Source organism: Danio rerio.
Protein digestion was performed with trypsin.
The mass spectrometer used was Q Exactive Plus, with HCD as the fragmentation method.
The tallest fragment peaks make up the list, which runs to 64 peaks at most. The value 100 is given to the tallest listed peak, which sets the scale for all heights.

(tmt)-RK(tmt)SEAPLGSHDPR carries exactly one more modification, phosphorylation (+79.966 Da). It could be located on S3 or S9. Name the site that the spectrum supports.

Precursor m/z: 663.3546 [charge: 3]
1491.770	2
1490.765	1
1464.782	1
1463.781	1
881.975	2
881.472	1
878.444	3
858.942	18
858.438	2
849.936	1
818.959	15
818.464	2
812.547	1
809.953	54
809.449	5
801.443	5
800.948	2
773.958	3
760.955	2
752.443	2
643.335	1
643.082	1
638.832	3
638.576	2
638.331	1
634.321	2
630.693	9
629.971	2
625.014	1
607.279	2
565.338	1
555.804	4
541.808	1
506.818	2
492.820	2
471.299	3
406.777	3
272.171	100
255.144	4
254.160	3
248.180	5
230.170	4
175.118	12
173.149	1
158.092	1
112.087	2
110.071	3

S3 bears the modification, and the peptide is (tmt)-RK(tmt)S(ph)EAPLGSHDPR. There is a fit between b5++ at 555.804 and y8 at 878.444 and S3, and none between b5++ at 555.804 and y8 at 878.444 and S9.

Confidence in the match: almost certain
Fragment assignments:
m/z 175.118: y1
m/z 272.171: y2
m/z 878.444: y8
m/z 555.804: b5++
m/z 1464.782: b9
m/z 858.942: b11++
m/z 158.092: y1-NH3
m/z 254.160: y2-H2O
m/z 255.144: y2-NH3
m/z 812.547: b3-H3PO4
m/z 406.777: b3-H3PO4++
m/z 471.299: b4-H3PO4++
m/z 506.818: b5-H3PO4++
m/z 752.443: b10-H3PO4++
m/z 809.953: b11-H3PO4++
m/z 849.936: b11-H2O++
m/z 630.693: precursor-H3PO4+++
m/z 607.279: int PLGSHD
m/z 110.071: imm. H
m/z 112.087: imm. R-NH3
m/z 230.170: intact tag